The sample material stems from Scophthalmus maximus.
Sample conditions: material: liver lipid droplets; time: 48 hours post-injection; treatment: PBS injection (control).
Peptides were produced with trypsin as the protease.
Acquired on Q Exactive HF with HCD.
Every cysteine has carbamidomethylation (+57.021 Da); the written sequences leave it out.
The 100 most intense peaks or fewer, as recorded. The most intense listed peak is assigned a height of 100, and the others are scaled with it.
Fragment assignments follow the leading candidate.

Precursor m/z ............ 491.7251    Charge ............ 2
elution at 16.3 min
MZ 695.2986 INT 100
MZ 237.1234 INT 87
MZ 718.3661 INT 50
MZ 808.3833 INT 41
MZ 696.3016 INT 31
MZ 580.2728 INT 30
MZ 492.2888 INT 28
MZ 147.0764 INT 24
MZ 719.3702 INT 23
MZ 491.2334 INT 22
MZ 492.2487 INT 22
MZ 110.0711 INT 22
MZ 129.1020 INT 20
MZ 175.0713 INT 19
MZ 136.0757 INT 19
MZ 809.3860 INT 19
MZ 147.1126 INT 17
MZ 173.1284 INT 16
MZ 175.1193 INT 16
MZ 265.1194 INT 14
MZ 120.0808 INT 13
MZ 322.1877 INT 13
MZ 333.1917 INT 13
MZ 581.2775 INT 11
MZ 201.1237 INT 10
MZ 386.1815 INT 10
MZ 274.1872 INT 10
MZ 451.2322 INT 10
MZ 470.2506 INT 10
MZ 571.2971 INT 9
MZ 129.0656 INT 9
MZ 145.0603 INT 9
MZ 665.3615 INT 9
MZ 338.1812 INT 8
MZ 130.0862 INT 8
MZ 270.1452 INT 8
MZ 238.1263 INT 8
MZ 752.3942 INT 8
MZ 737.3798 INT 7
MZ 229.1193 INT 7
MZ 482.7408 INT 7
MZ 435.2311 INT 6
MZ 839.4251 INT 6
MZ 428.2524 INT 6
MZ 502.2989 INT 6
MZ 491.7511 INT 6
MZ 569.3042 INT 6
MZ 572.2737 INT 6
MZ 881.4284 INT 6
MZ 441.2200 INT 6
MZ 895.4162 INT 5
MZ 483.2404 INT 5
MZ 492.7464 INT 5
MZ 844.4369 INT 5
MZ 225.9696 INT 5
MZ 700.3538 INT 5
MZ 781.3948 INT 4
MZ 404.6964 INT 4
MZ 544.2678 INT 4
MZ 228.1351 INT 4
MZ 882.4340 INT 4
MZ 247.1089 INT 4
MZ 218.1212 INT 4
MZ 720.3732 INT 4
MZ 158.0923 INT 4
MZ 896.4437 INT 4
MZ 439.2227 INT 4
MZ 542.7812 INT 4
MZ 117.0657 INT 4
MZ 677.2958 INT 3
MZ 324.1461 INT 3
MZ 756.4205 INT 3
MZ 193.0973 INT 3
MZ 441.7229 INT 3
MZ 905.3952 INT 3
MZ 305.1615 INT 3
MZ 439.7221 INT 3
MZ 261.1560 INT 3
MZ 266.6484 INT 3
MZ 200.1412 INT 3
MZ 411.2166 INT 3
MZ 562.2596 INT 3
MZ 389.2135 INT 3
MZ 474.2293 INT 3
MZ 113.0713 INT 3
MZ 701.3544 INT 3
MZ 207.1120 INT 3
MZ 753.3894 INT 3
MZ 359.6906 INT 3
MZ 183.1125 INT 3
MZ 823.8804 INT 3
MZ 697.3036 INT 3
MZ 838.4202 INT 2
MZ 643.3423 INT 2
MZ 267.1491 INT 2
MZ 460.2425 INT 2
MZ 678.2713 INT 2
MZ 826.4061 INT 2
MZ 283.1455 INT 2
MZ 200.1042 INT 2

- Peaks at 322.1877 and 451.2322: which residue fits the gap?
  The step is 129.0445; glutamate (E) has residue mass 129.0426 and matches it.

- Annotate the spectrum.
  120.08: imm. F | 147.08: a2 | 158.09: y1-NH3 | 175.07: b2 | 175.12: y1 | 270.15: b3-H2O | 305.16: y2-NH3 | 322.19: y2 | 404.70: y6^2 | 451.23: y3 | 562.26: y4-H2O | 580.27: y4 | 581.28: y4 13C | 677.30: y5-H2O | 678.27: y5-NH3 | 695.30: y5 | 696.30: y5 13C | 697.30: y5 13C2 | 808.38: y6 | 809.39: y6 13C | 895.42: y7

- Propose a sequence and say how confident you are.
  SSIDEEFR
Estimated probability: 99%

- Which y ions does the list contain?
  y1, y2, y3, y4, y5, y6 and y7.